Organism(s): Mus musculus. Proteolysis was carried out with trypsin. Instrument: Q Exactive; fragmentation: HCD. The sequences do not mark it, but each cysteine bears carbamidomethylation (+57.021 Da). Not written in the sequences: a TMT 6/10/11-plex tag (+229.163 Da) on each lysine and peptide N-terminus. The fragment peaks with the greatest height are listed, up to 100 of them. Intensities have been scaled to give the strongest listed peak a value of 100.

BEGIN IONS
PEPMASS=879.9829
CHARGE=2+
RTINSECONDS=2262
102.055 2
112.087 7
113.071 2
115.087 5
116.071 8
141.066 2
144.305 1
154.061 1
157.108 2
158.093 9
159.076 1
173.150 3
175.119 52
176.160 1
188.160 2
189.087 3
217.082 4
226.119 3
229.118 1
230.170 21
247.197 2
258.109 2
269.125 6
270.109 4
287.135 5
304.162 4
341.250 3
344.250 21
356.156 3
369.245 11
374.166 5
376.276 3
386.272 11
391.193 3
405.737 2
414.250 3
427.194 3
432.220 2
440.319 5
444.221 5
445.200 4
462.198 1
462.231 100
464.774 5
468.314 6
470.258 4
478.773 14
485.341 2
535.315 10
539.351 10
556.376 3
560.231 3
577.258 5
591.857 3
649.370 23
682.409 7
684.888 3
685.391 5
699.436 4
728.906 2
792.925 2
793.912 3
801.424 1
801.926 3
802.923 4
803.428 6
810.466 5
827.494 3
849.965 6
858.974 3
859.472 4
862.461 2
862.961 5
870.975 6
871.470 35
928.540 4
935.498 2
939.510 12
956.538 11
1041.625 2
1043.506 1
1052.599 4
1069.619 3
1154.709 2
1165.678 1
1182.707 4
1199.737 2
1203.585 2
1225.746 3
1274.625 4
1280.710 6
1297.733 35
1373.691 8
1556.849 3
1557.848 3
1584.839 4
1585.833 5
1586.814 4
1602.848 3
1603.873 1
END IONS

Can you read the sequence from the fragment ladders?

For the precursor at m/z 879.9829 in charge state 2+, the neutral mass is 1757.951 Da.

With water plus a proton (19.018) as the starting point, the y ladder from the C-terminus reads:
y1 175.119: +156.101 = R
y2 304.162: +129.043 = E
y3 391.193: +87.031 = S
y4 462.231: +71.038 = A
y5 577.258: +115.027 = D
y7 803.428: +226.170 = a gap consistent with L/I + L/I
y? 1203.585: +400.157 = an unresolved gap
y? 1274.625: +71.040 = A
y? 1373.691: +99.066 = V
Whole peptide (MH+) minus the last y ion: 385.27 = R with the terminal +229.16

b ladder as read from the N-terminus, with a proton (1.007) as the base:
b1 386.272: +385.265 = R with the terminal +229.16
b2 485.341: +99.069 = V
b3 556.376: +71.035 = A
b4 699.436: +143.060 = E(+14.02)
b5 827.494: +128.058 = Q
b6 956.538: +129.044 = E
b7 1069.619: +113.081 = L/I
b8 1182.707: +113.088 = L/I
b9 1297.733: +115.026 = D
b? 1584.839: +287.106 = an unresolved gap
Taking water and the last b ion from MH+ leaves 156.11 = R

Sequence matched: RVAE(+14.02)QELLDASER (theoretical mass 1757.947 Da). Note that the steps do not separate L from I.

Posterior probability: 90%
Identified fragments:
y4 462.231
y1 175.119
b9 1297.733
precursor-NH3 2+ 871.470
b9 2+ 649.370
tag ion 230.170
b6 2+ 478.773
b6-NH3 939.510
b6 956.538
b1 386.272
b7 2+ 535.315
b3-NH3 539.351
y1-NH3 158.093
y12 1373.691
Imm-R-NH3 112.087
b4-NH3 682.409
b2-NH3 468.314
y7 803.428
b9-NH3 1280.710
precursor-H2O 2+ 870.975
y2-NH3 287.135
b5-NH3 810.466
b12 isotope 1585.833
y3-NH3 374.166
y4-H2O 444.221
b10 2+ isotope 685.391
y5 577.258
b6-NH3 2+ 470.258
a6 928.540
b12 1584.839
y4-NH3 445.200
int SE 217.082
y11 1274.625
b4 699.436
b7-NH3 1052.599
b8 1182.707
y2 304.162
b10 2+ 684.888
a12 isotope 1557.848
y3 391.193
b8 2+ 591.857
b7 1069.619
int SE-CO 189.087
y5-NH3 560.231
b3 556.376
a12 1556.849
b5 827.494
b12 2+ 792.925
y1-H2O 157.108
a8 1154.709
Imm-E 102.055
int AS-H2O 141.066
a7 1041.625
b2 485.341
y10 1203.585
int QE 258.109
int AS 159.076
int LD 229.118
b8-NH3 1165.678
y9-NH3 1043.506